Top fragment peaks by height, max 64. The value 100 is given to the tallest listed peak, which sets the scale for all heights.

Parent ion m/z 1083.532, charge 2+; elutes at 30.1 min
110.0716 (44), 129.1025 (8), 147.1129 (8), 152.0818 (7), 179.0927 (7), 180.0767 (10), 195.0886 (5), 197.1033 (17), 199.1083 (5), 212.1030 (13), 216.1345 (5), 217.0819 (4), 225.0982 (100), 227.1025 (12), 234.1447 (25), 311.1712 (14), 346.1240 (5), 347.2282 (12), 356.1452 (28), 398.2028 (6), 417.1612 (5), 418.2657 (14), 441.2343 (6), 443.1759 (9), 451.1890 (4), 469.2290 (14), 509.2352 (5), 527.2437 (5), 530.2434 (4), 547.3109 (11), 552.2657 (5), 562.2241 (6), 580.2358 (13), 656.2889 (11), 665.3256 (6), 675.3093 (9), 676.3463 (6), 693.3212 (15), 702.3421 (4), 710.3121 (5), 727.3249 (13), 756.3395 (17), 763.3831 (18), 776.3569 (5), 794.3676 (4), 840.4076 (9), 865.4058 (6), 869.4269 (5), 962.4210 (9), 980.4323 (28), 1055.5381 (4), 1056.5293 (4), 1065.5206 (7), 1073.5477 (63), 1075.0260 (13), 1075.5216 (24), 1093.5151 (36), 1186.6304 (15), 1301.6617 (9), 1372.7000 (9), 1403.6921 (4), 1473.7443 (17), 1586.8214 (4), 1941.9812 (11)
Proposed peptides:
- HSPEEITADIPNVSEEALSK | 99%
Formula: C92H148N24O36 | Monoisotopic mass: 2165.0488 Da | Intensity explained: 88% | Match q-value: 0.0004 | Precursor neutral mass: 2165.049 Da | Residues whose order the peaks leave open: H1-S2, P3-E4, P11-V13
Labelled peaks:
mz,ion
110.0716,imm. H
129.1025,y1-H2O
147.1129,y1
197.1033,a2
199.1083,internal PE-CO
212.1030,internal PN
216.1345,y2-H2O
217.0819,internal SE
225.0982,b2
227.1025,internal PE
234.1447,y2
311.1712,internal PNV
346.1240,internal SEE
347.2282,y3
356.1452,internal PEE
398.2028,internal PNVS
417.1612,internal SEEA
418.2657,y4
443.1759,internal SPEE
451.1890,b4
469.2290,internal PEEI
527.2437,internal PNVSE
547.3109,y5
562.2241,b5-H2O
580.2358,b5
656.2889,internal PNVSEE
665.3256,a6
675.3093,b6-H2O
676.3463,y6
693.3212,b6
702.3421,b13^2+
763.3831,y7
776.3569,b7-H2O
794.3676,b7
865.4058,b8
962.4210,b9-H2O
980.4323,b9
1055.5381,y10-H2O
1056.5293,y10-NH3
1065.5206,a10
1073.5477,y10
1075.0260,prec-NH3^2+
1075.5216,prec-NH3^2+ iso1
1093.5151,b10
1186.6304,y11
1301.6617,y12
1372.7000,y13
1403.6921,b13
1473.7443,y14
1586.8214,y15
1941.9812,y18

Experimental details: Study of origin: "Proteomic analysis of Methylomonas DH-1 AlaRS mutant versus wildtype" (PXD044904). Sample: Methylomonas sp. The study asks why a single-point mutation (L219M) in alanyl-tRNA synthetase raises lactate tolerance in the methanotroph Methylomonas sp. DH-1. Whole-cell proteomes of strains carrying wild-type AlaRS or AlaRS L219M were compared under normal growth and lactate stress. Sample details: strain: DH-1; material: cells; medium: nitrate mineral salts medium with 20% methane. Digestion of the proteins employed trypsin. The spectra come from Q Exactive Plus, and fragmentation was by HCD.